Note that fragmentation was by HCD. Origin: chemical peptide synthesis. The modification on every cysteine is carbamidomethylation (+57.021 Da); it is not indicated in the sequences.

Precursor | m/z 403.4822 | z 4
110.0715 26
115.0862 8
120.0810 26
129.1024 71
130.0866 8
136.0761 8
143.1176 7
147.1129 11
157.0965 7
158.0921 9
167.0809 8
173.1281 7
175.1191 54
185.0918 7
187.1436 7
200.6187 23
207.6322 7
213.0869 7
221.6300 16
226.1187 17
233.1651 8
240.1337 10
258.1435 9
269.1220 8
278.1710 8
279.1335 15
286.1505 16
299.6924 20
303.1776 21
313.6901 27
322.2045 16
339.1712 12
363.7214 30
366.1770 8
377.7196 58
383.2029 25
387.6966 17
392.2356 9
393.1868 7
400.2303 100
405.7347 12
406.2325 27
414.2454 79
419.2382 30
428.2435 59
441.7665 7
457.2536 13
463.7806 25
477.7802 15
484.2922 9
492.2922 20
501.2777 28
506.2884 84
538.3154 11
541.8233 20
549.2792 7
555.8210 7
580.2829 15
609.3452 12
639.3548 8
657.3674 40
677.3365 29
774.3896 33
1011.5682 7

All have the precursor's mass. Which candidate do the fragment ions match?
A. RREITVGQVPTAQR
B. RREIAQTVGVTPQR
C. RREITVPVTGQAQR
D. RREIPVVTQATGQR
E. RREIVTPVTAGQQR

B, i.e. RREIAQTVGVTPQR. In terms of matched b and y ions, the counts are 5 for A, 15 for B, 4 for C, 4 for D and 4 for E.

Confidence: 99%
Peak annotations:
- 175.1191: y1
- 303.1776: y2
- 400.2303: y3
- 200.6187: y3²⁺
- 501.2777: y4
- 657.3674: y6
- 221.6300: b3²⁺
- 278.1710: b4²⁺
- 313.6901: b5²⁺
- 377.7196: b6²⁺
- 428.2435: b7²⁺
- 477.7802: b8²⁺
- 1011.5682: b9
- 506.2884: b9²⁺
- 555.8210: b10²⁺
- 158.0921: y1-NH3
- 286.1505: y2-NH3
- 383.2029: y3-NH3
- 639.3548: y6-H2O
- 538.3154: b4-NH3
- 609.3452: b5-NH3
- 419.2382: b7-H2O²⁺
- 129.1024: internal-VG-CO
- 157.0965: internal-VG
- 226.1187: internal-PQ
- 240.1337: internal-TVG-H2O
- 258.1435: internal-TVG